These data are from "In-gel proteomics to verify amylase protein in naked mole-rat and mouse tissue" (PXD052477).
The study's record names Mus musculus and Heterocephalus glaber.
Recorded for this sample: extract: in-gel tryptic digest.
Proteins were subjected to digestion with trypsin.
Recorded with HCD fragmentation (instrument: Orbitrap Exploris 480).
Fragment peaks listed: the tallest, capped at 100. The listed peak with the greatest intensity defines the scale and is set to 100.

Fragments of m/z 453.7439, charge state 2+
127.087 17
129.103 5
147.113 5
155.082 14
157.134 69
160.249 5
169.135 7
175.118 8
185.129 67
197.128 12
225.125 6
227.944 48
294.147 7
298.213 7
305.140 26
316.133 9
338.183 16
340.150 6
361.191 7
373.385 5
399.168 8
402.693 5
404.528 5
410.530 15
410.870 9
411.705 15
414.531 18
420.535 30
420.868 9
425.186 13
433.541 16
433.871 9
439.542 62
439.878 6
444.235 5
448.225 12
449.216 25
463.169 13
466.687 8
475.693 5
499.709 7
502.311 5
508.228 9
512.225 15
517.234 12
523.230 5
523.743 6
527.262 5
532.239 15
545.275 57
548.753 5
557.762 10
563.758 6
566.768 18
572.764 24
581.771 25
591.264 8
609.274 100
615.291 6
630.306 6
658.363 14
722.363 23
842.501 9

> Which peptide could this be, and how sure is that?
ALLPSMM(ox)K
Assignment confidence: 90%
Alternatives: ALLPSM(ox)MK (prob. 10%)
Positional isomers that this scan does not fully resolve.

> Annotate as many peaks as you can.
[(147.11, "y1"), (294.15, "y2"), (425.19, "y3"), (512.23, "y4"), (609.27, "y5"), (305.14, "y5^2"), (722.36, "y6"), (185.13, "b2"), (298.21, "b3"), (129.10, "y1-H2O"), (361.19, "y3-CH4SO"), (448.23, "y4-CH4SO"), (545.28, "y5-CH4SO"), (591.26, "y5-H2O"), (658.36, "y6-CH4SO"), (157.13, "a2"), (316.13, "int(PSM)"), (463.17, "int(PSMM(ox))")]